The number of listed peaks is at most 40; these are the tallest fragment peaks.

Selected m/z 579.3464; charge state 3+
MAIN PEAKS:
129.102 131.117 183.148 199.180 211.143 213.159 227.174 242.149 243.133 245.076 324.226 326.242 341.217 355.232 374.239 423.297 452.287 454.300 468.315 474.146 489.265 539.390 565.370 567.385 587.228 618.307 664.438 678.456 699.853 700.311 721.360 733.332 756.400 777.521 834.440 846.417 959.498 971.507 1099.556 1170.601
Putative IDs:
#1 LQILVPLLLDEDNLK, probability 0.99
Modified residues: none; Chemical formula: C80H138N18O24; Monoisotopic mass: 1735.0131 Da; Bond coverage: 11 of 14; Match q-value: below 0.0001; Protein: ATL (MEDL_2902, A0A8S3PUR0); Protein positions: 284-298; Taxon: Mytilus edulis; Precursor neutral mass: 1735.017 Da; Order taken from the database: L1-Q2, N13-K15
Peak identities:
m/z 129.102: y1-H2O
m/z 183.148: internal PL-CO
m/z 211.143: internal PL
m/z 213.159: internal LV
m/z 242.149: b2
m/z 245.076: internal DE
m/z 324.226: internal PLL
m/z 326.242: internal ILV
m/z 355.232: b3
m/z 374.239: y3
m/z 423.297: internal ILVP
m/z 454.300: internal QILV
m/z 468.315: b4
m/z 474.146: internal DEDN
m/z 489.265: y4
m/z 539.390: a5
m/z 567.385: b5
m/z 618.307: y5
m/z 664.438: b6
m/z 733.332: y6
m/z 777.521: b7
m/z 846.417: y7
m/z 959.498: y8
Probable co-eluting peptide: LILEVAQHLGENFVR (3+), giving b2 227.174, y6 721.360, y7 834.440, y8 971.507, y9 1099.556, y10 1170.601

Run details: The biological material was derived from Mytilus edulis. Experimental condition: material: digestive gland mitochondria; extract: phosphoprotein enrichment; treatment: hypoxia-reoxygenation (10 min anoxia, 15 min reoxygenation). Peptides were produced with trypsin as the protease. Instrument | Q Exactive.